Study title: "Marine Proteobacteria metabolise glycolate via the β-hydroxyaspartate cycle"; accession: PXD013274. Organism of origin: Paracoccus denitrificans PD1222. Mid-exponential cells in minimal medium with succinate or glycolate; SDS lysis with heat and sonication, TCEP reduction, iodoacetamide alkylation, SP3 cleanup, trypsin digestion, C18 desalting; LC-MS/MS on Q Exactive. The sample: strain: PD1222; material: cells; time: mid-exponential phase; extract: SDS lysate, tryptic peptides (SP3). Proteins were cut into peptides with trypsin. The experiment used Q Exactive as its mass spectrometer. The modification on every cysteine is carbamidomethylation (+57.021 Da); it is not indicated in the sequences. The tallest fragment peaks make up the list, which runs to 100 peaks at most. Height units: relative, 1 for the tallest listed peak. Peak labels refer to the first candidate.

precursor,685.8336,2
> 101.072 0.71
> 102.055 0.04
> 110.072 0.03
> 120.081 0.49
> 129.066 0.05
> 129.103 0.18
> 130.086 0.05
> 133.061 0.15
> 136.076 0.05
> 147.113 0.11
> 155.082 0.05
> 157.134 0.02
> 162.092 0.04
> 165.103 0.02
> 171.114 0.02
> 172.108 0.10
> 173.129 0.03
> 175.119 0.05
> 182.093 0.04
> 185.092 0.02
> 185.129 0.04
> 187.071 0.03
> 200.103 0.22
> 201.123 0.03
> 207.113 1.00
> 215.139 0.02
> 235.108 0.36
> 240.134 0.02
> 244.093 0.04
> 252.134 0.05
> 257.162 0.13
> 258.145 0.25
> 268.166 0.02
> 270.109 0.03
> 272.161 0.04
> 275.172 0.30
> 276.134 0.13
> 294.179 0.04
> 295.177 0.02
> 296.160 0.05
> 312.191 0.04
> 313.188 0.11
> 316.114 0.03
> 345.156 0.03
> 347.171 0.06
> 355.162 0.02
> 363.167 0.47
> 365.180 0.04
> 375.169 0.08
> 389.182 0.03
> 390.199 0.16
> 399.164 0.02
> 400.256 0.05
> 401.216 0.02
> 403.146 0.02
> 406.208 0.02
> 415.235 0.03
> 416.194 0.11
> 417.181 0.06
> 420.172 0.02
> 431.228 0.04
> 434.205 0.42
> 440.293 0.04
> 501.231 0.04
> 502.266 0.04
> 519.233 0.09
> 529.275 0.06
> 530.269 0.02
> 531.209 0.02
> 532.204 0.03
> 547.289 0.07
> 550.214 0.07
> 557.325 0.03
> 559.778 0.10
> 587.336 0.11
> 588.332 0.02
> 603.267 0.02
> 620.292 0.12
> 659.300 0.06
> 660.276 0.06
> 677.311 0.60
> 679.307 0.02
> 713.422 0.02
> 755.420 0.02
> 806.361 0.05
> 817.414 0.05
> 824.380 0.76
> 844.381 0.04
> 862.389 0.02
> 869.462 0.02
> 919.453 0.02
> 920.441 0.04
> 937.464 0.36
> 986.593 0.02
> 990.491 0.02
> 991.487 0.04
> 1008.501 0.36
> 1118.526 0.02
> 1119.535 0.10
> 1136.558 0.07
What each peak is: a2 at 207.113, y7 at 824.380, Imm-Q at 101.072, y6 at 677.311, Imm-F at 120.081, b3 at 363.167, b4 at 434.205, b2 at 235.108, y8 at 937.464, y9 at 1008.501, y2 at 275.172, y2-17 at 258.145, int. QA at 200.103, y1-18 at 129.103, y3 at 390.199, y2-18 at 257.162, int. FQ at 276.134, y5 at 620.292, int. QAL at 313.188, b4-18 at 416.194, y1 at 147.113, int. QA-28 at 172.108, y10-18(2+) at 559.778, y10-17 at 1119.535, y10 at 1136.558, b5 at 547.289, int. FQA at 347.171, y6-18 at 659.300, b5-18 at 529.275, b4-17 at 417.181, y1-17 at 130.086, Imm-E at 102.055, y8-17 at 920.441, int. AL at 185.129, int. DQ at 244.093, y4-18 at 501.231, b3-18 at 345.156, a4 at 406.208, y8-18 at 919.453, y9-18 at 990.491, int. GTED at 403.146, int. AL-28 at 157.134, y5-17 at 603.267
Likeliest peptide: SFQALFGTEDQK
Assignment confidence: very strong, 99%
Elemental formula: C61H91N15O21
Calculated mass: 1369.6514 Da
Bond coverage: 9 of 11
Protein: enoyl-CoA hydratase (Pden_4513, A1BAN3)
Species: Paracoccus denitrificans
Neutral mass: 1369.653 Da